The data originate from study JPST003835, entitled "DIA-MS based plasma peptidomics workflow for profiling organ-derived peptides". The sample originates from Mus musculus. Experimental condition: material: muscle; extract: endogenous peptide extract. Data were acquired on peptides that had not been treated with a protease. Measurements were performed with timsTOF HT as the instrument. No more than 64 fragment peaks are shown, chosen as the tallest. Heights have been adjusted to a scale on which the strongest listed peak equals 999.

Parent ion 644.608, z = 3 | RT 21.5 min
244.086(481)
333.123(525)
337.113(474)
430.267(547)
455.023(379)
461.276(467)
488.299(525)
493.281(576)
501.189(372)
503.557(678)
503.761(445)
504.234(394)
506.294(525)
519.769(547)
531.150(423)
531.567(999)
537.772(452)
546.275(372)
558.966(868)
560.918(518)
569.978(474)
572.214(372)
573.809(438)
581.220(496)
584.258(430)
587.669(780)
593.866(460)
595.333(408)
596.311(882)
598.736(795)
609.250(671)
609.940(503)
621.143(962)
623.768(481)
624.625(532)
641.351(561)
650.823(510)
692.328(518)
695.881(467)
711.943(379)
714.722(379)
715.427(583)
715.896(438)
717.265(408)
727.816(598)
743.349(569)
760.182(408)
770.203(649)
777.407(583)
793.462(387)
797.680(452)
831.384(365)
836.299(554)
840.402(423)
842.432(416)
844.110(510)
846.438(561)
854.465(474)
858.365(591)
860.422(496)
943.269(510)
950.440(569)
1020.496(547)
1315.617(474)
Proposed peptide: ESSSSSEMSSSGGHFGLKM
Assignment confidence: fairly confident
Also possible: n/a
Elemental formula: C77H122N22O32S2 | Monoisotopic mass: 1930.8037 Da | Share of listed intensity explained: 8% | Bonds covered: 5 of 18 | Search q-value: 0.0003 | From protein: Seminal vesicle secretory protein 5 (Svs5, P30933) | Location: 82-100 | Protein's organism: Mus musculus | Neutral mass: 1930.802 Da | Residues the ladder does not order: E1-S2, S6-S9, G12-H14, F15-M19
Fragment matches: y5 595.333, y14++ 727.816, y8 846.438, y17++ 858.365, y10 1020.496